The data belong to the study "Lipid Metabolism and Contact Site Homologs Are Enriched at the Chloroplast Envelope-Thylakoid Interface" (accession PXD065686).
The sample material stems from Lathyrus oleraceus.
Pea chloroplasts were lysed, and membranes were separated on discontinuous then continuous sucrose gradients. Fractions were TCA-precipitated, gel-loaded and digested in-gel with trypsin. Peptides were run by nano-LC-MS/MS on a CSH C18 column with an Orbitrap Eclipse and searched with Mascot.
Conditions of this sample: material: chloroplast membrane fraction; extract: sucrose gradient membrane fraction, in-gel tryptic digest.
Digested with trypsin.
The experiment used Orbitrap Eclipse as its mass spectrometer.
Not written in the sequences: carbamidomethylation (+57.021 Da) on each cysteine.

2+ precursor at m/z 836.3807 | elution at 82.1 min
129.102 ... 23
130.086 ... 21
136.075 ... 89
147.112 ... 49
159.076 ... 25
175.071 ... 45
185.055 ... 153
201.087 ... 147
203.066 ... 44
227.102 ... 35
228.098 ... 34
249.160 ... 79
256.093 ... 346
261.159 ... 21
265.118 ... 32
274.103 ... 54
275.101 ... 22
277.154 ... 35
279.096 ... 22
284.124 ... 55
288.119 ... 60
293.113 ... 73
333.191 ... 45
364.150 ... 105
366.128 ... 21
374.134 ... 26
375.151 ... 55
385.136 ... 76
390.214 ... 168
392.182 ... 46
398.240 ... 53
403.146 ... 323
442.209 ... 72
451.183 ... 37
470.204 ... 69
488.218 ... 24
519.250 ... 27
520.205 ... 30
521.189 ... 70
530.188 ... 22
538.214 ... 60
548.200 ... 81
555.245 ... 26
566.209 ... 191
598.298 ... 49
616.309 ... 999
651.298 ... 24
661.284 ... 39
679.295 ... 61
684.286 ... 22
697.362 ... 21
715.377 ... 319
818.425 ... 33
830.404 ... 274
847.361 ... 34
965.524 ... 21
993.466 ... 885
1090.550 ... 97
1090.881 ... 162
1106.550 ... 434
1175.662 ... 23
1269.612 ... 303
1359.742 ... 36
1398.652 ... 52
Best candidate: DSAEYIYDVPEGWK - 0.99
Modifications: none | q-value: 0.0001 | From protein: PsbP C-terminal domain-containing protein (KIW84_055748, A0A9D5AK63) | Residues: 98-111 | Order not shown by the fragments: D1-S2
Fragment matches: 129.102 [y1-H2O], 130.086 [y1-NH3], 136.075 [Imm-Y], 147.112 [y1], 159.076 [int. SA], 175.071 [a2], 185.055 [b2-H2O], 201.087 [int. AE], 203.066 [b2], 227.102 [int. PE], 249.160 [int. YI-CO], 256.093 [b3-H2O], 265.118 [int. EY-CO], 274.103 [b3], 275.101 [int. EY-H2O], 277.154 [int. YI], 279.096 [int. YD], 284.124 [int. PEG], 288.119 [int. SAE], 293.113 [int. EY], 333.191 [y2], 364.150 [int. AEY], 375.151 [a4], 385.136 [b4-H2O], 390.214 [y3], 392.182 [int. IYD], 403.146 [b4], 451.183 [int. SAEY], 470.204 [int. PEGW], 519.250 [y4], 538.214 [a5], 548.200 [b5-H2O], 555.245 [int. YIYD], 566.209 [b5], 598.298 [y5-H2O], 616.309 [y5], 651.298 [a6], 661.284 [b6-H2O], 679.295 [b6], 697.362 [y6-H2O], 715.377 [y6], 830.404 [y7], 993.466 [y8], 1106.550 [y9], 1269.612 [y10], 1398.652 [y11]